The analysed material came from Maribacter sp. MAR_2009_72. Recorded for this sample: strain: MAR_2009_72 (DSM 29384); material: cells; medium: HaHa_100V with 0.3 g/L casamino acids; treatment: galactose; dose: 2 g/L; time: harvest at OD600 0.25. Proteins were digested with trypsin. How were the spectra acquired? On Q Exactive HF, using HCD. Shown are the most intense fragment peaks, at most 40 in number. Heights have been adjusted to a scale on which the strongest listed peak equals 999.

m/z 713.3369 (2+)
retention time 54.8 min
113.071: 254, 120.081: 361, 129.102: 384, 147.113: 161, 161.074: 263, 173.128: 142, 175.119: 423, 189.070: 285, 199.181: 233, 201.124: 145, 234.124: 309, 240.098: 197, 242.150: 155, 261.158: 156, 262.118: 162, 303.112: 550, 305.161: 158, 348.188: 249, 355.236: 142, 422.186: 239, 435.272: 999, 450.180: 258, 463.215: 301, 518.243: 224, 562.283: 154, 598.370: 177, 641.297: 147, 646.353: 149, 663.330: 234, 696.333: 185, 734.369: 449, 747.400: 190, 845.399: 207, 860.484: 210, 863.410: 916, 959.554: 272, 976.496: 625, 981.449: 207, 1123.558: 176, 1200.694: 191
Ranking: {"GMNFIEATVDSNK": "high, 99%"}
Modifications: none | Calculated monoisotopic mass: 1424.6606 Da | Cleavages seen: 11 of 12 | Stretches of unproven order: G1-M2
Ion assignments:
| m/z | ion |
|---|---|
| 147.113 | y1 |
| 261.158 | y2 |
| 348.188 | y3 |
| 463.215 | y4 |
| 562.283 | y5 |
| 663.330 | y6 |
| 734.369 | y7 |
| 863.410 | y8 |
| 976.496 | y9 |
| 1123.558 | y10 |
| 189.070 | b2 |
| 303.112 | b3 |
| 450.180 | b4 |
| 129.102 | y1-H2O |
| 845.399 | y8-H2O |
| 161.074 | a2 |
| 422.186 | a4 |
| 173.128 | int TV-CO |
| 201.124 | int TV |
| 234.124 | int NF-CO |
| 262.118 | int NF |
| 120.081 | imm. F |
Likely interfering peptide: LIAGIVLTGGGSQLK (2+), giving b4 355.236, y7 646.353, y8 747.400, y9 860.484, y10 959.554, y13 1200.694